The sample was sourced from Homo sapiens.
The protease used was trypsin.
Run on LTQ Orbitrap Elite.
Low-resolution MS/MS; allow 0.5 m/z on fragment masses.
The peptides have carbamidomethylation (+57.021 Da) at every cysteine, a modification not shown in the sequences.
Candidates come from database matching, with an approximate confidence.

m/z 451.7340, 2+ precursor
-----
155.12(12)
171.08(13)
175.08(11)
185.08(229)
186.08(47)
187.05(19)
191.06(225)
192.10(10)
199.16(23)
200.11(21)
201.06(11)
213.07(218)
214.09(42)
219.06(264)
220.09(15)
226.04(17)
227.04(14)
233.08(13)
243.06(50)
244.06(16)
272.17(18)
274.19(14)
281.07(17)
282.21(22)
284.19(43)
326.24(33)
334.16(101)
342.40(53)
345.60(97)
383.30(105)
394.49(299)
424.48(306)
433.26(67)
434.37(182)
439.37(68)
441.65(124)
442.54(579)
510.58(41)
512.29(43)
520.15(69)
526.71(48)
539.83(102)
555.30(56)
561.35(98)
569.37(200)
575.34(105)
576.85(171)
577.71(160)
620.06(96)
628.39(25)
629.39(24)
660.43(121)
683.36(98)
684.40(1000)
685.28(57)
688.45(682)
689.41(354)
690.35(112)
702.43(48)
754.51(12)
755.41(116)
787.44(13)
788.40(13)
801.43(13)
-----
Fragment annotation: 185.08 -> y1 | 191.06 -> a2 | 219.06 -> b2 | 284.19 -> y2 | 334.16 -> b3 | 383.30 -> y3 | 442.54 -> p-H2O^2 | 512.29 -> y4 | 520.15 -> b5 | 569.37 -> y5 | 684.40 -> y6 | 685.28 -> y6 iso1 | 755.41 -> y7
Best hit: FADGEVVR(+10.01) (almost certain, 99%)
PTMs: a heavy SILAC label on R8
Calculated mass: 901.4533 Da
Backbone bonds with an ion: 7 of 7
Source protein: Delta(14)-sterol reductase LBR (LBR, Q14739)
Protein's organism: Homo sapiens
Observed mass: 901.453 Da